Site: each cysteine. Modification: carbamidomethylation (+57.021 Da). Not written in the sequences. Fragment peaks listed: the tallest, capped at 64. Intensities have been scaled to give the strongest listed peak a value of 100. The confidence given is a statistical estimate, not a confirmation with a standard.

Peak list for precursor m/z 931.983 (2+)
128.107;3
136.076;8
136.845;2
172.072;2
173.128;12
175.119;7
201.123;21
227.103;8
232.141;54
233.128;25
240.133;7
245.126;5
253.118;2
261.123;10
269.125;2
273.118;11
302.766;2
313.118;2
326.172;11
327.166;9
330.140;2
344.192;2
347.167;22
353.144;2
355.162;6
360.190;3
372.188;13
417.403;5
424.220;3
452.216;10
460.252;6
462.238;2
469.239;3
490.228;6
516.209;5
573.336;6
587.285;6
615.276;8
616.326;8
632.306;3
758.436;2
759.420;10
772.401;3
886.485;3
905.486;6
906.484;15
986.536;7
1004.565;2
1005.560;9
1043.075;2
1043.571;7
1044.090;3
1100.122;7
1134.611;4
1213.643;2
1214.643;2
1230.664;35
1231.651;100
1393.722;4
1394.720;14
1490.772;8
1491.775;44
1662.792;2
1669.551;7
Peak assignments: immonium Y at 136.076 | internal GN at 172.072 | a2+ at 173.128 | y1+ at 175.119 | b2+ at 201.123 | internal PE at 227.103 | y2+ at 232.141 | internal PY-CO at 233.128 | b3-H2O+ at 240.133 | internal PY at 261.123 | internal GNP at 269.125 | internal TGN at 273.118 | internal PEV at 326.172 | y3-NH3+ at 330.140 | a4+ at 344.192 | y3+ at 347.167 | b4-NH3+ at 355.162 | b4+ at 372.188 | b5-NH3+ at 452.216 | y4+ at 460.252 | b5+ at 469.239 | y5+ at 573.336 | b6-NH3+ at 615.276 | y10++ at 616.326 | b6+ at 632.306 | y6+ at 759.420 | internal PEVFWL at 772.401 | y7+ at 906.484 | y8+ at 1005.560 | y9+ at 1134.611 | y10-H2O+ at 1213.643 | y10-H2O+ isotope at 1214.643 | y10+ at 1231.651 | y11+ at 1394.720 | y12+ at 1491.775
Sequence: VTGNPYPEVFWLIN[+0.9840]GR
Confidence: confident, 99%
Modifications: deamidation on N14
Matched intensity: 75%
Bond coverage: 13 of 15
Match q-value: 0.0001
Protein match: Titin (sls, Q9I7U4)
Protein's organism: Drosophila melanogaster
Residues whose order the peaks leave open: V1-T2, G3-N4

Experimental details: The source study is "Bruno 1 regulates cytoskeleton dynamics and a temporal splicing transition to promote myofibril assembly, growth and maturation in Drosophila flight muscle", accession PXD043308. The sample was obtained from Drosophila melanogaster. Conditions of this sample: material: flight muscle. Proteins were cut into peptides with trypsin. Recorded with HCD fragmentation (instrument: Q Exactive HF).